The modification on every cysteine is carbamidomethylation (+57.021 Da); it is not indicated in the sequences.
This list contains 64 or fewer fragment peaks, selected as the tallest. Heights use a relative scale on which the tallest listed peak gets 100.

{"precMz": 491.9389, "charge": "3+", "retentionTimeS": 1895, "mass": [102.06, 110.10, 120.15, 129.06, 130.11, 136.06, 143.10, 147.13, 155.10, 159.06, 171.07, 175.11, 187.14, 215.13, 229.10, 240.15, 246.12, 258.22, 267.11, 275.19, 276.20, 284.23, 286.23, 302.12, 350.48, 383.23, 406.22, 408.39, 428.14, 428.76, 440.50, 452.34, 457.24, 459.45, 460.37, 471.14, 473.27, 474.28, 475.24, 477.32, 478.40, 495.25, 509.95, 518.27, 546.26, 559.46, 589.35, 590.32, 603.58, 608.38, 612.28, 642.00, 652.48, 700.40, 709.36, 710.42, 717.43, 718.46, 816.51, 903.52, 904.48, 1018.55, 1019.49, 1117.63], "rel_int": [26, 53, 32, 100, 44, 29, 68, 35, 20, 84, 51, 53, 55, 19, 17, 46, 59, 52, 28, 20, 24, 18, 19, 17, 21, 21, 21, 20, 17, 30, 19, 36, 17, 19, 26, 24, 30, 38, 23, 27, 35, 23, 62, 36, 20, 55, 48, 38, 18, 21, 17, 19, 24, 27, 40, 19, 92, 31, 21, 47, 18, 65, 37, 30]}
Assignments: 143.10 (a2), 171.07 (b2), 175.11 (y1), 240.15 (b3-18), 258.22 (b3), 286.23 (y2-17 or b6^2+), 302.12 (y8^3+), 406.22 (y11^3+), 452.34 (y8^2+), 509.95 (y9^2+), 518.27 (y4), 559.46 (y10^2+), 589.35 (y5), 652.48 (y12^2+), 700.40 (y6-17), 717.43 (y6), 718.46 (y6 isotope), 816.51 (y7), 903.52 (y8), 904.48 (y8 isotope), 1018.55 (y9), 1019.49 (y9 isotope), 1117.63 (y10)
Putative peptide: VASVVDSVQASQKR
Confidence: high, 99%
Also possible: none close
Modified residues: none
Theoretical neutral mass: 1472.7947 Da
Precursor mass error: +0.1 ppm
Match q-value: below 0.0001
From protein: Caveolae-associated protein 4 (Cavin4, A2AMM0)
Organism: Mus musculus
Residues the ladder does not order: V1-A2, S11-K13

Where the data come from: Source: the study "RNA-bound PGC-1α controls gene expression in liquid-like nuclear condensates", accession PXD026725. Species sampled: Mus musculus. The digestion used trypsin. Fragment masses are of low resolution, good to about 0.5 m/z.